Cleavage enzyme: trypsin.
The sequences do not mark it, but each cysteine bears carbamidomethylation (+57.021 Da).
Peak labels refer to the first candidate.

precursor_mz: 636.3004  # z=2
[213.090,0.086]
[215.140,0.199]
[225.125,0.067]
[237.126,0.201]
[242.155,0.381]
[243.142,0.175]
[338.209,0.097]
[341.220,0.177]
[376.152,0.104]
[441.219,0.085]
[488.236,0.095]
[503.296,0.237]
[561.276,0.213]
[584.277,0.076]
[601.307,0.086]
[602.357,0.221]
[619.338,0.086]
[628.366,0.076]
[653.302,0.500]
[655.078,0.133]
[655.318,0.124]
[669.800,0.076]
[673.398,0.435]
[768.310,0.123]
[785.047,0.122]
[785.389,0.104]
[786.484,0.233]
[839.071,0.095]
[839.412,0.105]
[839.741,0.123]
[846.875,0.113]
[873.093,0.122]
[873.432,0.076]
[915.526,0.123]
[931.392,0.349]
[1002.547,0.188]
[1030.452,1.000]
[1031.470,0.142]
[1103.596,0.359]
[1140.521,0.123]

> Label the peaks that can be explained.
- 441.219: y3
- 653.302: y5
- 768.310: y6
- 931.392: y7
- 1030.452: y8
- 242.155: b2
- 341.220: b3
- 376.152: y6-NH3^2+
- 1140.521: y9-H2O
- 225.125: b2-NH3
- 601.307: b5-H2O

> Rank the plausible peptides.
IQVYDPDYMK
Match probability: 99%